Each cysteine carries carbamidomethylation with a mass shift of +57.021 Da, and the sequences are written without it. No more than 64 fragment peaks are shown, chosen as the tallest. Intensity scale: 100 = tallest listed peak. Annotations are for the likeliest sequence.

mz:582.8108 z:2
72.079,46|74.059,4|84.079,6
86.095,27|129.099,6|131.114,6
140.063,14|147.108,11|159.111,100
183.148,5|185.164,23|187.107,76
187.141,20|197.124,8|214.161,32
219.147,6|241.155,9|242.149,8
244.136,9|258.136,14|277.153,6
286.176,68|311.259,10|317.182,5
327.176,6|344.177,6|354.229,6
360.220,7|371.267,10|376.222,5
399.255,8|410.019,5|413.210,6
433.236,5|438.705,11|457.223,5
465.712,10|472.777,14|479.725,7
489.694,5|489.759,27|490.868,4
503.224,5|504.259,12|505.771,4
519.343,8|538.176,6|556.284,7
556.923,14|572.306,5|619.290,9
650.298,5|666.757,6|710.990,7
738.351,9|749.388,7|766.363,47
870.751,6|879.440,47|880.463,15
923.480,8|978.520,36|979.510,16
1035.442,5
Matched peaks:
504.259,y4+
619.290,y5+ +D
766.363,y6+ +F
879.440,y7+ +L
978.520,y8+ +V
489.759,y8++
187.107,b2+ +SV
286.176,b3+ +V
399.255,b4+ +L
159.111,a2+
72.079,Imm-V
86.095,Imm-L/I
Proposed sequence: SVVLFDEVEK, probability 0.99
Modifications: none; Formula: C53H85N11O18; Theoretical neutral mass: 1163.6074 Da; Mass error: -0.3 ppm; Explained intensity: 53%; Backbone bonds with an ion: 5 of 9; Source protein: Chaperone protein (L484_004713, W9RSC3); Termini: one end was not made by the enzyme

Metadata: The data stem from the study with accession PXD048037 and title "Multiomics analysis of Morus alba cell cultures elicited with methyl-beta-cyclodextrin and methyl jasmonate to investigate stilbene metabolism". The sample derives from Morus alba. The sample: material: suspension culture cells; extract: total protein, phenol extraction, tryptic digest. Protease: trypsin. The mass spectrometer used was 6550 iFunnel Q-TOF LC/MS, with CID as the fragmentation method.